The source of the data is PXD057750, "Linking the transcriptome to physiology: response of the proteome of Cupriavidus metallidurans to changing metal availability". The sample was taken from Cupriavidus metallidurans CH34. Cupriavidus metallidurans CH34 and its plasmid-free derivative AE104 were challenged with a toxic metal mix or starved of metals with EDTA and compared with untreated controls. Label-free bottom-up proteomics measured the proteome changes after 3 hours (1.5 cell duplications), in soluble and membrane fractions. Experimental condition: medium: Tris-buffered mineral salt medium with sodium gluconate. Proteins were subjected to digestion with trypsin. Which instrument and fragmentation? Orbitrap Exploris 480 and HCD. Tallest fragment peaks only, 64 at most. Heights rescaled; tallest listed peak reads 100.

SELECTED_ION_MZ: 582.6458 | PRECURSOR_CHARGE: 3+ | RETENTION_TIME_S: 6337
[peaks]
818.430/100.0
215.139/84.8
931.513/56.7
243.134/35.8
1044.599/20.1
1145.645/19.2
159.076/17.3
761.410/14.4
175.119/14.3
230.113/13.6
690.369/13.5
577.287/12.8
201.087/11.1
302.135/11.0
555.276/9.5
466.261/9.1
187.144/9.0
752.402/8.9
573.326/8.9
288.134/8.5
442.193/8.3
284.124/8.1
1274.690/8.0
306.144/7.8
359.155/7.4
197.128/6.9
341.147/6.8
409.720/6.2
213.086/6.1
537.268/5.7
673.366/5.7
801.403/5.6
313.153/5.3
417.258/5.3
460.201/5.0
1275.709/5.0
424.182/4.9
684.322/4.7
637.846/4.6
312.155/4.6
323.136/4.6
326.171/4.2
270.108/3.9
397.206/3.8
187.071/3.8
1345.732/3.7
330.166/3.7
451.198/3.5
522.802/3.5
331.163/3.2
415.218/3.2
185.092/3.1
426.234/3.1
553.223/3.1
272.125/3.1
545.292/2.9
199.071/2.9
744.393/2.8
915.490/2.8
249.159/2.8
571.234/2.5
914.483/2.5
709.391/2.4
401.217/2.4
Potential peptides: {"LESAAETLLGALC(cam)NKR": "99%"}
Elemental formula: C73H128N22O25S
Theoretical neutral mass: 1744.9142 Da
Share of listed intensity explained: 79%
Bond coverage: 13 of 15
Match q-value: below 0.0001
Source protein: Transcriptional regulator, TetR family (Rmet_4188, Q1LFM1)
Protein positions: 187-202
Protein's organism: Cupriavidus metallidurans
Precursor neutral mass: 1744.916 Da
Residues whose order the peaks leave open: L1-E2, N14-K15
Explained peaks: {"y1 +R": 175.119, "y3 +NK": 417.258, "y4 +C(cam)": 577.287, "y5 +L": 690.369, "y6 +A": 761.410, "y7 +G": 818.430, "y7^2+": 409.720, "y8 +L": 931.513, "y8^2+": 466.261, "y9 +L": 1044.599, "y9^2+": 522.802, "y10 +T": 1145.645, "y10^2+": 573.326, "y11 +E": 1274.690, "y11^2+": 637.846, "y12 +A": 1345.732, "y12^2+": 673.366, "y14^2+ +SA": 752.402, "b2 +LE": 243.134, "b3 +S": 330.166, "y7-NH3": 801.403, "y8-NH3": 914.483, "b3-H2O": 312.155, "b7-H2O": 684.322, "a2": 215.139, "int. SA": 159.076, "int. AE": 201.087, "int. SAA": 230.113, "int. AAE": 272.125, "int. AET-H2O": 284.124, "int. AET": 302.135, "int. ESAA": 359.155, "int. AETL": 415.218, "y8-NH3 iso1": 915.490}